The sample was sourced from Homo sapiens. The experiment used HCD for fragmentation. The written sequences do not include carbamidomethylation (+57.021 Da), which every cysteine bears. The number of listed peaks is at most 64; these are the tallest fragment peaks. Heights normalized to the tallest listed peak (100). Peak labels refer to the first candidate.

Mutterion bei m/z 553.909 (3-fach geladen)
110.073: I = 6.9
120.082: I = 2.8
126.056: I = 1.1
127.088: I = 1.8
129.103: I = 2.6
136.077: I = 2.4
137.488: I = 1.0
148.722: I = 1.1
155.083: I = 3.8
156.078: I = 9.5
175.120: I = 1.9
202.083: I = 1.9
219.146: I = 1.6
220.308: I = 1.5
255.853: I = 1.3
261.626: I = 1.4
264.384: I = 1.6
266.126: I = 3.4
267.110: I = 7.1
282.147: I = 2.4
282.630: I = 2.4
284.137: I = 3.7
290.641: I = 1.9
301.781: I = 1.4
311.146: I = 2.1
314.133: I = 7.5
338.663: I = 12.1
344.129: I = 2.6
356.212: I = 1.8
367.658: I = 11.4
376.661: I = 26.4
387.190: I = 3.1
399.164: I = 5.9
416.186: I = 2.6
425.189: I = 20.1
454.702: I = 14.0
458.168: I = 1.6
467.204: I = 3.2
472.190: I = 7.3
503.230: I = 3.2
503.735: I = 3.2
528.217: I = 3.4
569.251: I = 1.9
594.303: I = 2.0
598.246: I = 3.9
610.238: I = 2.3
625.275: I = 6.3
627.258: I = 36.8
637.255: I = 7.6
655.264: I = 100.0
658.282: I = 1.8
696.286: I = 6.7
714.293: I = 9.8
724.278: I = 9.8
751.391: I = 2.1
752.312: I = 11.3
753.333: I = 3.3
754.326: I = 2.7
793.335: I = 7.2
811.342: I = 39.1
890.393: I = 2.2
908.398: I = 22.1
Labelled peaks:
156.078 y1 +H
284.137 y2 +Q
399.164 y3 +D
627.258 y5 +PM
314.133 y5^2+
714.293 y6 +S
811.342 y7 +P
908.398 y8 +P
454.702 y8^2+
503.230 y9^2+ +P
202.083 b3 +SGG
467.204 b6 +HAG
598.246 b7 +M
655.264 b8 +G
752.312 b9 +P
376.661 b9^2+
425.189 b10^2+ +P
266.126 y2-H2O
267.110 y2-NH3
610.238 y5-NH3
696.286 y6-H2O
793.335 y7-H2O
890.393 y8-H2O
637.255 b8-H2O
367.658 b9-H2O^2+
416.186 b10-H2O^2+
127.088 int. GP-CO
155.083 int. GP
282.147 int. PPS
344.129 int. PMD
472.190 int. PMDQ
528.217 int. PSPMD
110.073 immonium H
503.735 y9^2+ isotope
Interpretation: SGGHAGMGPPPSPMDQH - 0.99
Mods: none
Formula: C68H102N22O23S2
Share of listed intensity explained: 84%
From protein: SWI/SNF-related matrix-associated actin-dependent regulator of chromatin subfamily A member 4 (SMARCA4, P51532)
Taxon: Homo sapiens
Precursor neutral mass: 1658.705 Da
Stretches of unproven order: S1-G3, H4-G6, P13-M14